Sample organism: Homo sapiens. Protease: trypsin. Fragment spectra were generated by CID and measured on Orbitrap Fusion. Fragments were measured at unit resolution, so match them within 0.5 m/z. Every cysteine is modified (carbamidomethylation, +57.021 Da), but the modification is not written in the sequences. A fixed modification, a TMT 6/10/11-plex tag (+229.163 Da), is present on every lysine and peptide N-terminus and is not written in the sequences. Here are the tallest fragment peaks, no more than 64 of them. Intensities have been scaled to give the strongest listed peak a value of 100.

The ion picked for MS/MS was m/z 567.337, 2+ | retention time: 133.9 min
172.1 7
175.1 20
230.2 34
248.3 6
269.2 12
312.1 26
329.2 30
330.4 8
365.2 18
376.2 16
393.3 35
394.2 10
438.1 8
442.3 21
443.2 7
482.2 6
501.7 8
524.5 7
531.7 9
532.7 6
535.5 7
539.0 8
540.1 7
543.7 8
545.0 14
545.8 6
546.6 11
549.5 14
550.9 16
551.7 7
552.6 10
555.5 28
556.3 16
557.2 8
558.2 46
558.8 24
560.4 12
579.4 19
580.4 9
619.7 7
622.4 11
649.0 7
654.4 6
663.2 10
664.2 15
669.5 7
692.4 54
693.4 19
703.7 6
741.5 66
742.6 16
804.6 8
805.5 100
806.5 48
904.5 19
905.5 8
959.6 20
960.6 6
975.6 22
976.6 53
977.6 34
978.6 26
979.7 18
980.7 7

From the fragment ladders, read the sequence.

The precursor ion (m/z 567.337, charge 2+) has a neutral mass of 1132.659 Da.

Beginning at water plus a proton (19.018), read the y ions from the C-terminus:
y1 175.1: +156.1 = R
y3 329.2: +154.1 = a gap (could be G + P, in either order)
y4 442.3: +113.1 = L/I
y5 555.5: +113.2 = L/I
y6 741.5: +186.0 = W
Difference between MH+ and the last y ion: 392.2 = Y with the terminal +229.16

b fragments, read from the N-terminus, starting with one proton (1.007):
b1 393.3: +392.3 = Y with the terminal +229.16
b2 579.4: +186.1 = W
b3 692.4: +113.0 = L/I
b4 805.5: +113.1 = L/I
b6 959.6: +154.1 = a gap (could be G + P, in either order)
The gap from the last b ion to the whole peptide (MH+, less water) is 156.1, which corresponds to R

Reading, N- to C-terminus: YWLL[gap 154.1]R (unresolved stretches are given as masses). Mass does not tell L from I, so L stands for either.

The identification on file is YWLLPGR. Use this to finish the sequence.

Gap 154.1 -> PG (154.074)
Whole peptide: calculated 1132.660 Da, measured 1132.659.

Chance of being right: 0.98
What each peak is: 175.1 [y1]; 312.1 [y3-17]; 329.2 [y3]; 365.2 [a1]; 393.3 [b1]; 394.2 [b1 isotope]; 442.3 [y4]; 443.2 [y4 isotope]; 555.5 [y5]; 558.2 [prec-18^2]; 579.4 [b2]; 580.4 [b2 isotope]; 692.4 [b3]; 693.4 [b3 isotope]; 741.5 [y6]; 742.6 [y6 isotope]; 805.5 [b4]; 806.5 [b4 isotope]; 959.6 [b6]; 960.6 [b6 isotope]